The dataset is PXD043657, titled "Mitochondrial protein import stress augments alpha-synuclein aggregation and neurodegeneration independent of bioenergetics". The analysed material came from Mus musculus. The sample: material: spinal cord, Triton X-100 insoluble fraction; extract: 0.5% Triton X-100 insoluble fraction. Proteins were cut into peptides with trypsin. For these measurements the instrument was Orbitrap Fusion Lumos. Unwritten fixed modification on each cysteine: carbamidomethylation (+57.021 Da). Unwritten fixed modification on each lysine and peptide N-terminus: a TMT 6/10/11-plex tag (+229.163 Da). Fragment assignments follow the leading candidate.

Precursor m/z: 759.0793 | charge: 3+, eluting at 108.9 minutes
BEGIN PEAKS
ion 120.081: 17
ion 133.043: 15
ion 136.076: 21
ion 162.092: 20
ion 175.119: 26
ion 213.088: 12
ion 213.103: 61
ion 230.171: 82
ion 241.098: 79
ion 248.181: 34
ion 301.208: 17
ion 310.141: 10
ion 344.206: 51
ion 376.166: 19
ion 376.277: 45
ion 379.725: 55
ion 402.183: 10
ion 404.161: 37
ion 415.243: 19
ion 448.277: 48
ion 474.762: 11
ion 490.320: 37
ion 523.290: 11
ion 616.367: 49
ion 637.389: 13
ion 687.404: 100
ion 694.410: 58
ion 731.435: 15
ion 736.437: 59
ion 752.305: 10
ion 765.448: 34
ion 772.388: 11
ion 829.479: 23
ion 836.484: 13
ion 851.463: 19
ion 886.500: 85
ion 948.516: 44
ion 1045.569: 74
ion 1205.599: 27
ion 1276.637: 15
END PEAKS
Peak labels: y1 +R 175.119, y6 736.437, y7 +D 851.463, y8 +P 948.516, y8++ 474.762, y9 +P 1045.569, y9++ 523.290, y10 +C 1205.599, y11 +A 1276.637, b1 +A 301.208, b2 +F 448.277, b4 +PA 616.367, b5 +A 687.404, b7 +AA 829.479, b8 +G 886.500, internal PD 213.088, internal PPD 310.141, internal GLAC 402.183, immonium F 120.081, immonium C(cam) 133.043, immonium Y 136.076, intact tag 230.171
Candidate: AFPAAAAGLACPPDYSLVVR
Probability: 0.99
Other possibilities: -
Modifications: only the fixed ones
Chemical formula: C101[13C]4H164N25[15N]O28S
Calculated monoisotopic mass: 2274.2034 Da
Error: +5.6 ppm
Bond coverage: 13 of 19
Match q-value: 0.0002